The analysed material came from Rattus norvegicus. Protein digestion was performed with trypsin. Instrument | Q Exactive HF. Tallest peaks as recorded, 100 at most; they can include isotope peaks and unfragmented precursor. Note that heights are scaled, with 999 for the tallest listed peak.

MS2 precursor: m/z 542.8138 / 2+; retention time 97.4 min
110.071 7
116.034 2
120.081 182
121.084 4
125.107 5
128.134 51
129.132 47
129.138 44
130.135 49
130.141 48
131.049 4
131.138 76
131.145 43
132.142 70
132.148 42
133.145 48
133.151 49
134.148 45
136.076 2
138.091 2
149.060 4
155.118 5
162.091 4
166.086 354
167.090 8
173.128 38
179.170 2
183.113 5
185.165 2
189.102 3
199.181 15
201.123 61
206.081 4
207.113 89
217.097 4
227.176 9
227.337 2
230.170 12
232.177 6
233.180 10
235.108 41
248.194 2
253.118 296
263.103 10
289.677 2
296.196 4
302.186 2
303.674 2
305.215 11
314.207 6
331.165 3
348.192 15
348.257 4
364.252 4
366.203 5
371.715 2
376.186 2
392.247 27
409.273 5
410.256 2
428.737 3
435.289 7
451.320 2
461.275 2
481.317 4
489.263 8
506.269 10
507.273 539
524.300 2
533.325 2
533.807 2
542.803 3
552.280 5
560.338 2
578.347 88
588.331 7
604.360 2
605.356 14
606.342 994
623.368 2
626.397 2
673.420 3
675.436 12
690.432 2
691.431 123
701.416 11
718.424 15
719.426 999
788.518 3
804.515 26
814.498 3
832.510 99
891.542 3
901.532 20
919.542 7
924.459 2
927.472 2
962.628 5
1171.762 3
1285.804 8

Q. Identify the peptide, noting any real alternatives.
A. (+304.21)-SDVLLSF
Conf.: 99%

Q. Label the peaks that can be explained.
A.
ion	m/z
imm. F	120.081
imm. F isotope	121.084
reporter ion	128.134
reporter ion	129.132
reporter ion	129.138
reporter ion	130.135
reporter ion	130.141
reporter ion	131.138
reporter ion	131.145
reporter ion	132.142
reporter ion	132.148
reporter ion	133.145
reporter ion	133.151
reporter ion	134.148
y1	166.086
y1 isotope	167.090
int LS-CO	173.128
int LS-H2O	183.113
int LL-CO	199.181
int LS	201.123
int LL	227.176
y2-H2O	235.108
y2	253.118
int LLS-H2O	296.196
tag ion	305.215
int LLS	314.207
y3-H2O	348.192
a1	364.252
y3	366.203
b1	392.247
y4-H2O	461.275
b2-H2O	489.263
b2	507.273
precursor-H2O++	533.807
b3-H2O	588.331
b3	606.342
a4	691.431
b4-H2O	701.416
b4	719.426
a5	804.515
b5-H2O	814.498
b5	832.510
a6	891.542
b6-H2O	901.532
b6	919.542

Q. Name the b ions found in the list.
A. b1, b2, b3, b4, b5 and b6.

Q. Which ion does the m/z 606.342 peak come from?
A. For m/z 606.342, the assignment is b3: the first 3 residues (SDV), charge 1+.

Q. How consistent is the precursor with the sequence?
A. Since the calculated m/z is 542.8141, the error works out to -0.6 ppm.

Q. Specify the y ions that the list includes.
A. y1, y2 and y3.